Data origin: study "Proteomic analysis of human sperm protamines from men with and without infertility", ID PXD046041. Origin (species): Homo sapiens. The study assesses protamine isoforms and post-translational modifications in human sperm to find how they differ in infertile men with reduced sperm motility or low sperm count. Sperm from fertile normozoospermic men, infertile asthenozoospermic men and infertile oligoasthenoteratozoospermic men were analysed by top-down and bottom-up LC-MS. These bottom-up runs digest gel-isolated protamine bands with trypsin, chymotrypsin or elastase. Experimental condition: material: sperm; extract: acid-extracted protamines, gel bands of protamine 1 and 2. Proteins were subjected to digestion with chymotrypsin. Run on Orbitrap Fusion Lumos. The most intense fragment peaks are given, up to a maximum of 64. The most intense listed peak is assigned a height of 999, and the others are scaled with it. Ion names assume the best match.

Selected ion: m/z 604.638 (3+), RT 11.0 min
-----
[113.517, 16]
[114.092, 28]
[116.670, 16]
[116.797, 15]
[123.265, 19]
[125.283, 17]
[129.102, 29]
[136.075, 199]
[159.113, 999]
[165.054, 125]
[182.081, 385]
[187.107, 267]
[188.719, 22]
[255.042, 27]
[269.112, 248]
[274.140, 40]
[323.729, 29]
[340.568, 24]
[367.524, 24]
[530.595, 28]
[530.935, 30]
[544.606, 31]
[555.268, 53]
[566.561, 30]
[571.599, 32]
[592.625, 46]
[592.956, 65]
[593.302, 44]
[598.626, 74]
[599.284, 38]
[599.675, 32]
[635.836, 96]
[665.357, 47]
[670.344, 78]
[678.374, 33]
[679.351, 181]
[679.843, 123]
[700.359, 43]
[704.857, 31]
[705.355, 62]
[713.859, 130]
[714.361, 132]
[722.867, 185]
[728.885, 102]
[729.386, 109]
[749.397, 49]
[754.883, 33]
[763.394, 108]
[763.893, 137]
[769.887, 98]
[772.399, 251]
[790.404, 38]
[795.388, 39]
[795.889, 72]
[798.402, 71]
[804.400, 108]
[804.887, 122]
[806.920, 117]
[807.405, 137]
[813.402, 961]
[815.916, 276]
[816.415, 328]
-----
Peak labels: 182.08 [y1 +Y]; 269.11 [y2 +S]; 769.89 [y15++]; 813.40 [y16++ +S]; 187.11 [b2 +SV]; 274.14 [b3 +S]; 728.89 [b15++]; 772.40 [b16++ +S]; 815.92 [b17++ +S]; 804.40 [y16-H2O++]; 804.89 [y16-NH3++]; 763.39 [b16-H2O++]; 763.89 [b16-NH3++]; 807.41 [b17-NH3++]; 159.11 [a2]; 136.08 [immonium Y]; 729.39 [b15++ M+1]; 816.42 [b17++ M+1]
Top candidate: SVSGAQKGRKQGGSQSSY
Conf.: probable, 90%
Mods: none
Calculated mass: 1810.8922 Da
Explained intensity: 67%
Backbone bonds with an ion: 5 of 17
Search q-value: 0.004
Order taken from the database: S1-V2, G4-Q15